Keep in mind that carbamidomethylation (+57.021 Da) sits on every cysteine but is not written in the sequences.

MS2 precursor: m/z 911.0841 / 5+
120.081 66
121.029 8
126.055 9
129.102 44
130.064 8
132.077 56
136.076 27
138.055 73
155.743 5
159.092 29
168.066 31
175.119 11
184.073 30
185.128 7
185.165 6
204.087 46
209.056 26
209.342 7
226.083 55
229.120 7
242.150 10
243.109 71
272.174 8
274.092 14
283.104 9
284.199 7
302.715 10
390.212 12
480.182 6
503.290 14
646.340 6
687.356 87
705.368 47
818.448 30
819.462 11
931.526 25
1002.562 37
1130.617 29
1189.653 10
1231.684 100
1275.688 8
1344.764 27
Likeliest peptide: NQGNTWLTAFVLKTFAQARAYIFIDEAHITQALIW[Oxidation]LSQR (40%)
Observed mass: 4550.384 Da
Peaks accounted for: y1 (175.119), y3 (390.212), y4 (503.290), y5 (705.368), y6 (818.448), y7 (931.526), y8 (1002.562), y9 (1130.617), y10 (1231.684), y11 (1344.764), b2 (243.109), y5-H2O (687.356), b2-NH3 (226.083), b3-NH3 (283.104), internal AL (185.128), internal ID (229.120), immonium F (120.081), immonium Y (136.076), immonium W (159.092)

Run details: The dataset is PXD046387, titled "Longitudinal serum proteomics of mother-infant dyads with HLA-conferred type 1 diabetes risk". The biological material was derived from Homo sapiens. Experimental condition: material: serum; clinical group: HLA-conferred type 1 diabetes risk. Proteolysis: trypsin. Acquired on Q Exactive HF with HCD.